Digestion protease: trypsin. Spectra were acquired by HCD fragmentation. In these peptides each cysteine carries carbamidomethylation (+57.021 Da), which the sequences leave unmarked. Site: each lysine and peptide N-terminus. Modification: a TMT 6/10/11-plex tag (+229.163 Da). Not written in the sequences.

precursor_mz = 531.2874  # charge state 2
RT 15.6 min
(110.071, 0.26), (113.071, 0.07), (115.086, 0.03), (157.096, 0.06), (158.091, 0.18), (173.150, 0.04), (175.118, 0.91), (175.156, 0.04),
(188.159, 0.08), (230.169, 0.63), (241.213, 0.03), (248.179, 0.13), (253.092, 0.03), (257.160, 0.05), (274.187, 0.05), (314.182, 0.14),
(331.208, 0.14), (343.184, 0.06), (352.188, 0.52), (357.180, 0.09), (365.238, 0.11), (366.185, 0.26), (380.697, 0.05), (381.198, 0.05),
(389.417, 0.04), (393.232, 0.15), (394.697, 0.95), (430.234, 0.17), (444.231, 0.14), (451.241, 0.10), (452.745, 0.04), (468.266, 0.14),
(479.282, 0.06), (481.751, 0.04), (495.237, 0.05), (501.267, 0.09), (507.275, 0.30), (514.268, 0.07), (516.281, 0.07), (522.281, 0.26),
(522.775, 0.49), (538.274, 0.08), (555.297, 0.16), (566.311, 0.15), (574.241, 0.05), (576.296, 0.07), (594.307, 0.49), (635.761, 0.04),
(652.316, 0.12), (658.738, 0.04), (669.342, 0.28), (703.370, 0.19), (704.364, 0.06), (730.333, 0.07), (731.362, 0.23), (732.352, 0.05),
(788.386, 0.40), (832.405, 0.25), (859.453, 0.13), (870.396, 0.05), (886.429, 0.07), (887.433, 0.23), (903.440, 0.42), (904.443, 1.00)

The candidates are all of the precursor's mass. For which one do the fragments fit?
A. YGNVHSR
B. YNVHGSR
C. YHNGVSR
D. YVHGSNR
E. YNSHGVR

E - YNSHGVR.

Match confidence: 99%
Matched peaks: 110.071 immonium H, 157.096 int GV, 158.091 y1-NH3+, 175.118 y1+, 230.169 cleaved tag, 257.160 y2-NH3+, 274.187 y2+, 314.182 y3-NH3+, 331.208 y3+, 357.180 b4-H2O++, 365.238 a1+, 366.185 b4++, 393.232 b1+, 394.697 b5++, 444.231 b6++, 451.241 y4-NH3+, 468.266 y4+, 479.282 a2+, 507.275 b2+, 522.281 p-H2O++, 522.775 p-NH3++, 538.274 y5-NH3+, 555.297 y5+, 566.311 a3+, 576.296 b3-H2O+, 594.307 b3+, 652.316 y6-NH3+, 669.342 y6+, 703.370 a4+, 731.362 b4+, 788.386 b5+